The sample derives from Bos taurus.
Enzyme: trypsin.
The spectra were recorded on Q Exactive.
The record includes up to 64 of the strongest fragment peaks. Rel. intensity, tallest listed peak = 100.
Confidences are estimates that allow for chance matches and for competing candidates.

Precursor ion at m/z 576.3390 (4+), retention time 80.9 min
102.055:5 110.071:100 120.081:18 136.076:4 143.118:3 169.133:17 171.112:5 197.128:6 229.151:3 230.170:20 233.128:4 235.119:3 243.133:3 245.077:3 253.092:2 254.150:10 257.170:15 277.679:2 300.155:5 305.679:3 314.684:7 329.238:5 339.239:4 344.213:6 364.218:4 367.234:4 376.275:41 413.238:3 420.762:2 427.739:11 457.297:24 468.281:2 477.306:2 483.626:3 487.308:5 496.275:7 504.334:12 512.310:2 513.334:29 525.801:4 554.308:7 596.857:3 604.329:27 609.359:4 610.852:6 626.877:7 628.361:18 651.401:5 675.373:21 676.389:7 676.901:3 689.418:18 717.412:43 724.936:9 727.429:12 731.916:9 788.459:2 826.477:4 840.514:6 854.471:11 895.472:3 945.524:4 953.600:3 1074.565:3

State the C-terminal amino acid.
Lysine (K)

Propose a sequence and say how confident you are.
(+229.16)-GGPYLHPVGLELLVDHK(+229.16)
ID confidence: almost certain, 99%

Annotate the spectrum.
102.055 (E immonium) | 110.071 (H immonium) | 136.076 (Y immonium) | 143.118 (int(GL-CO)) | 169.133 (int(PV-CO)) | 171.112 (int(GL)) | 197.128 (int(PV)) | 230.170 (intact tag) | 235.119 (int(HP)) | 243.133 (int(LE)) | 253.092 (int(DH)) | 254.150 (int(PVG)) | 257.170 (y2^2+) | 300.155 (int(GLE)) | 305.679 (y3-H2O^2+) | 314.684 (y3^2+) | 344.213 (b2) | 364.218 (y4^2+) | 367.234 (int(PVGL)) | 376.275 (y1) | 413.238 (int(GLEL)) | 420.762 (y5^2+) | 427.739 (b6^2+) | 477.306 (y6^2+) | 483.626 (y11^3+) | 496.275 (int(PVGLE)) | 513.334 (y2) | 525.801 (b8^2+) | 554.308 (b9^2+) | 604.329 (b4) | 609.359 (int(PVGLEL)) | 610.852 (b10^2+) | 626.877 (y9^2+) | 628.361 (y3) | 675.373 (b11^2+) | 689.418 (a5) | 717.412 (b5) | 724.936 (y11^2+) | 727.429 (y4) | 731.916 (b12^2+) | 788.459 (b13^2+) | 826.477 (a6) | 840.514 (y5) | 854.471 (b6) | 953.600 (y6)
Another precursor seems to contribute: (+229.16)-VQPYLDEFQK(+229.16) (3+), giving 457.297 (b2) | 504.334 (y2) | 651.401 (y3) | 895.472 (y5) | 945.524 (b6) | 1074.565 (b7)